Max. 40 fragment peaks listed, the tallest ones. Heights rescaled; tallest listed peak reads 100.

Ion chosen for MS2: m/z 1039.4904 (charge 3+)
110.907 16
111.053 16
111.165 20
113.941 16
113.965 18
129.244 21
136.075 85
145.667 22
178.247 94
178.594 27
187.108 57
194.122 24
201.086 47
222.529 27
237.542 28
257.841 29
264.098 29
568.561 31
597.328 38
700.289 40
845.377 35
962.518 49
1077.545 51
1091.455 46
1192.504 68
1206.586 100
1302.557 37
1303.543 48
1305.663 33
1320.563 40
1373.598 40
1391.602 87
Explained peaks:
y6 700.289
y9 1091.455
y10 1192.504
y11 1320.563
y12 1391.602
b8 962.518
b9 1077.545
b10 1206.586
b11 1305.663
y2-H2O 201.086
y11-H2O 1302.557
y11-NH3 1303.543
y12-H2O 1373.598
b5-H2O 597.328
a2 187.108
imm. Y 136.075
First choice: VDK[Carboxymethyl]LTYALDEVGYSIAQTYEVNHTEEA - very weak, 35%
Precursor neutral mass: 3115.449 Da

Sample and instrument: The sample material stems from Prevotella intermedia ATCC 25611 = DSM 20706. Enzyme: trypsin. The instrument in this experiment was Orbitrap Fusion Lumos.